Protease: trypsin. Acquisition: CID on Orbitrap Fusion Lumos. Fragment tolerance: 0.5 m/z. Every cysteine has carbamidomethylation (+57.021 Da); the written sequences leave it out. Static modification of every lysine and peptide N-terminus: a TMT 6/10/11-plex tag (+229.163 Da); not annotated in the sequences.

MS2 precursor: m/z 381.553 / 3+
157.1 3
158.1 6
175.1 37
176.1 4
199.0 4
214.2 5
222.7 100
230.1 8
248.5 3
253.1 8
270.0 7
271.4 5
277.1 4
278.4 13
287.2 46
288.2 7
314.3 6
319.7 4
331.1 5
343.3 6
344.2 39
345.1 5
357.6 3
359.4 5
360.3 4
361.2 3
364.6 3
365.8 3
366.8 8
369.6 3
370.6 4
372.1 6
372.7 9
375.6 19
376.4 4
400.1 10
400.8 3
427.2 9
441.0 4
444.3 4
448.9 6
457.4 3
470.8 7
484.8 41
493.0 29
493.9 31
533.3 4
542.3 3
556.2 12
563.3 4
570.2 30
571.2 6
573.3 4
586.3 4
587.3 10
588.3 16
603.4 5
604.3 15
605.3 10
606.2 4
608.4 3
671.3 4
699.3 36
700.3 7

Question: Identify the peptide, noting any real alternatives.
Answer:
#1 NPEEIRR (prob. 0.99)

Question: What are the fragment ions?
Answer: 175.1: y1+; 331.1: y2+; 444.3: y3+; 222.7: y3++; 573.3: y4+; 287.2: y4++; 400.1: y6++; 344.2: b1+; 570.2: b3+; 699.3: b4+; 484.8: b6++; 427.2: y3-NH3+; 556.2: y4-NH3+; 278.4: y4-H2O++; 375.6: p-H2O+++; 571.2: b3+ isotope; 700.3: b4+ isotope

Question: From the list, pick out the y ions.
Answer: y1, y2, y3, y4 and y6.

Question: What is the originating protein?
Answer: Annexin A4 (Anxa4, P55260), residues 117 to 123.